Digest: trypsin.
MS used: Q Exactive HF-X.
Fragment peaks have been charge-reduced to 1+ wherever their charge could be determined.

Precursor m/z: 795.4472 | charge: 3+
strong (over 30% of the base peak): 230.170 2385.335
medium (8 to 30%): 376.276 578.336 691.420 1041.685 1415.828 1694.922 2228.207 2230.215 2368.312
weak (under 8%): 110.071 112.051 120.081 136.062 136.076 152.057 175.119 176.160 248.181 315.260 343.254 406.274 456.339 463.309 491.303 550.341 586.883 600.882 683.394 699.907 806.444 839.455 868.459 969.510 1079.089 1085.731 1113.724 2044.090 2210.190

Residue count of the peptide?
It has 15 residues.

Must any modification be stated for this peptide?
Yes; a TMT 6/10/11-plex tag on the N-terminus, a TMT 6/10/11-plex tag on K3 and a TMT 6/10/11-plex tag on K15.

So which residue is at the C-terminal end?
K, that is, lysine.

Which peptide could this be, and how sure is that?
[TMT6plex]-LIK[TMT6plex]NNASTDYDLSDK[TMT6plex]
Certainty: 99%

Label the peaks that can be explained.
mz,ion
136.076,imm(Y)
230.170,intact tag
315.260,a1
343.254,b1
376.276,y1
456.339,b2
491.303,y2
578.336,y3
691.420,y4
699.907,b9-17^2
806.444,y5
969.510,y6
1041.685,b5
1415.828,b9

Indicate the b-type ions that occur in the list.
b1, b2, b5 and b9.